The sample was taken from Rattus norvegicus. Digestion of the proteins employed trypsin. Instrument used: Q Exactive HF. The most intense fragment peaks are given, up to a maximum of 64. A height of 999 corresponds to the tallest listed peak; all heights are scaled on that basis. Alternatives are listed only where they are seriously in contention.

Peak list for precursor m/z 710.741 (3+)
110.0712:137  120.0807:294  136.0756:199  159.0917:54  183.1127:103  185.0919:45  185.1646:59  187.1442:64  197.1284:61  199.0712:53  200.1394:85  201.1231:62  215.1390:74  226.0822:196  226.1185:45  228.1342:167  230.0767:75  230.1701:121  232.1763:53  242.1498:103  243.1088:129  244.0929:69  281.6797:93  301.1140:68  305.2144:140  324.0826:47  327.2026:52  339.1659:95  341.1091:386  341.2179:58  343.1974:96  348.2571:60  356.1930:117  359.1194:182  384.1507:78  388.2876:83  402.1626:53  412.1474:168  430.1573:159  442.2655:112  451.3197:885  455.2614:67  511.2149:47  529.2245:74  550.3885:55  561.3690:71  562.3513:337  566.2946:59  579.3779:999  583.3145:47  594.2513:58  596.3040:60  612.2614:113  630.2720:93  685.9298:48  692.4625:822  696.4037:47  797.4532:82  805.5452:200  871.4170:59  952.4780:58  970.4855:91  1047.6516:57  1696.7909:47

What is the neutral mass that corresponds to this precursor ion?
First m/z − 1.00728, then × 3: 2129.201 Da.

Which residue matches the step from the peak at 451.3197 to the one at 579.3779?
Taking the difference yields 128.0582, in agreement with glutamine (Q), residue mass 128.0586.

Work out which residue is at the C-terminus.
Lysine, symbol K.

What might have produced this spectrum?
ENDAVTIQVLNQLIQK[+304.2071]
Certainty: secure

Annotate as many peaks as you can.
183.1127 internal-VT-18
187.1442 internal-TI-28
197.1284 internal-TI-18
200.1394 internal-QV-28
201.1231 internal-VT
215.1390 internal-TI
226.0822 b2-18
228.1342 internal-QV
230.0767 internal-ND
242.1498 internal-IQ
243.1088 internal-NQ
244.0929 b2
281.6797 y2-17^2+
301.1140 internal-NDA
305.2144 cleaved tag
327.2026 internal-VLN
341.1091 b3-18
341.2179 internal-IQV
343.1974 internal-TIQ
356.1930 internal-LNQ
359.1194 b3
402.1626 a4
412.1474 b4-18
430.1573 b4
442.2655 internal-VTIQ
451.3197 y1
455.2614 internal-QVLN
511.2149 b5-18
529.2245 b5
561.3690 y2-18
562.3513 y2-17
579.3779 y2
612.2614 b6-18
630.2720 b6
692.4625 y3
805.5452 y4
871.4170 b8
952.4780 b9-18
970.4855 b9
1047.6516 y6

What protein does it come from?
Vacuolar protein sorting-associated protein 35 (Vps35, A0A8I6AI89), residues 734 to 749.

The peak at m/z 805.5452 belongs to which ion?
You are looking at y4 at m/z 805.5452, which corresponds to the last 4 residues (LIQK), charge 1+.

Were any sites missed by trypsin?
No missed cleavages.